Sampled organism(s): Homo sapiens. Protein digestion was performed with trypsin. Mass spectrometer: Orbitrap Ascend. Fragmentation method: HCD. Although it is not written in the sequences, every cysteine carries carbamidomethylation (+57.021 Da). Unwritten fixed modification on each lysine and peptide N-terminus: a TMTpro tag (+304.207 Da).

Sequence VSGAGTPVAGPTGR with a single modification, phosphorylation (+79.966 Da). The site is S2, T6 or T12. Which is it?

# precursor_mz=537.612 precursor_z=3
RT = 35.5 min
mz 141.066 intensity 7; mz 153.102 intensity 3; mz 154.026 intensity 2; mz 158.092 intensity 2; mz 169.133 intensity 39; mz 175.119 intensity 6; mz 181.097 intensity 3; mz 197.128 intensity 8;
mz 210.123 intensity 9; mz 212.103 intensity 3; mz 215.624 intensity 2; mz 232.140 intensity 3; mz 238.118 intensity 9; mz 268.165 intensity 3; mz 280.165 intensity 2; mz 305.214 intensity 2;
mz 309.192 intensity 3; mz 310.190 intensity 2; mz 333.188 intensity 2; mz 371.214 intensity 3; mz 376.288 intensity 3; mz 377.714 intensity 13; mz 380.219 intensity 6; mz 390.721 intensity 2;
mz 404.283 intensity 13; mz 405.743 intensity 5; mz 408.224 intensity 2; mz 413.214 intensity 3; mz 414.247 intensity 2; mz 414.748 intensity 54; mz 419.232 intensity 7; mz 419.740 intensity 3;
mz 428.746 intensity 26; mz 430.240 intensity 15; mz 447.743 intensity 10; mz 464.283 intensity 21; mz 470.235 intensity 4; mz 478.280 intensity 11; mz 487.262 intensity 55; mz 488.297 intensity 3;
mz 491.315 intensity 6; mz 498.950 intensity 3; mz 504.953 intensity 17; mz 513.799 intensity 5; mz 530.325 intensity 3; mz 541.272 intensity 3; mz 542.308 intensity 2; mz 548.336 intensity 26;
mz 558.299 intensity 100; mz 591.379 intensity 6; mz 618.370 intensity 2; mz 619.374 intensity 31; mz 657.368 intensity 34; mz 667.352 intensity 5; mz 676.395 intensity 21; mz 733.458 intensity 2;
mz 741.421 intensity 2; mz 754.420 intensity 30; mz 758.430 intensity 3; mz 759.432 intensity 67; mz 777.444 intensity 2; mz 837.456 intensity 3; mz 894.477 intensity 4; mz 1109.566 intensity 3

The site is T6, that is, VSGAGT[Phospho]PVAGPTGR. Ion evidence (b3 at 548.336, b4 at 619.374 and b5 at 676.395) fits T6, not S2. y5 at 487.262, y6 at 558.299 and y7 at 657.368: consistent with T6, not with T12.

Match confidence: 99%
Fragment ions: 558.299 (y6), 759.432 (b6-98), 487.262 (y5), 169.133 (PV-28 internal), 657.368 (y7), 619.374 (b4), 754.420 (y8), 548.336 (b3), 676.395 (b5), 504.953 (parent-98^3+), 430.240 (y4), 404.283 (b1), 377.714 (y8^2+), 447.743 (y10-98^2+), 197.128 (PV internal), 419.232 (y9-98^2+), 591.379 (a4), 491.315 (b2), 175.119 (y1), 894.477 (y10-98), 470.235 (y5-17), 837.456 (y9-98), 1109.566 (y13-98), 541.272 (y6-17), 376.288 (a1), 268.165 (PVA internal), 413.214 (y4-17), 530.325 (b3-18), 232.140 (y2), 305.214 (tag ion), 215.624 (y4^2+), 158.092 (y1-17), 333.188 (y3)